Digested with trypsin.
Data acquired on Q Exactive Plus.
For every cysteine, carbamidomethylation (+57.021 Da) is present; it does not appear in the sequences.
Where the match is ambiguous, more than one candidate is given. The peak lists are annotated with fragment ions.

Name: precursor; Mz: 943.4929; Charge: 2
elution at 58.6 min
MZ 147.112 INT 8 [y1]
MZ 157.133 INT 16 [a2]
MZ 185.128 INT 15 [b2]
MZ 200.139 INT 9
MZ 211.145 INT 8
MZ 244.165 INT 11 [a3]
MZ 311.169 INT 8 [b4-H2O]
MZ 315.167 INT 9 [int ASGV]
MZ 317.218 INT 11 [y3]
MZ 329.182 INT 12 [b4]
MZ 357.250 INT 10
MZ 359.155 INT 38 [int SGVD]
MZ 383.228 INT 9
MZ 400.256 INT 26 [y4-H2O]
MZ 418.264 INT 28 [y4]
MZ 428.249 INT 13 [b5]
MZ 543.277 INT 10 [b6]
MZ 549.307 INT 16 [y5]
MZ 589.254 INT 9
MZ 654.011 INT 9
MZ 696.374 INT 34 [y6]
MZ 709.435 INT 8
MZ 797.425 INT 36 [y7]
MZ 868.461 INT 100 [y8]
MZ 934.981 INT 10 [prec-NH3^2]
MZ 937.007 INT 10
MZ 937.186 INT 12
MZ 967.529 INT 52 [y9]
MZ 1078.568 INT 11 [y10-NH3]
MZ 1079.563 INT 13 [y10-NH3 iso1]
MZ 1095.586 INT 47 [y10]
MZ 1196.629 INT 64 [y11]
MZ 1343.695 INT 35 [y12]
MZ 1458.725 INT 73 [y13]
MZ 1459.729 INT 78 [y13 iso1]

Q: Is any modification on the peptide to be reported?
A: The answer is no.

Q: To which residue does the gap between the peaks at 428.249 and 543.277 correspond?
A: The gap is 115.028, which matches aspartate (D), residue mass 115.027.

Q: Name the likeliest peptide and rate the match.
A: {"LASGVDFTQVATFMTGLK": "firm"}

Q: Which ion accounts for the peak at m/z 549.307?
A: The annotation at m/z 549.307 is y5, which stands for the last 5 residues (MTGLK), charge 1+.

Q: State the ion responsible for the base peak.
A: The peak at m/z 868.461 is the ion y8, which here means the last 8 residues (ATFMTGLK), charge 1+.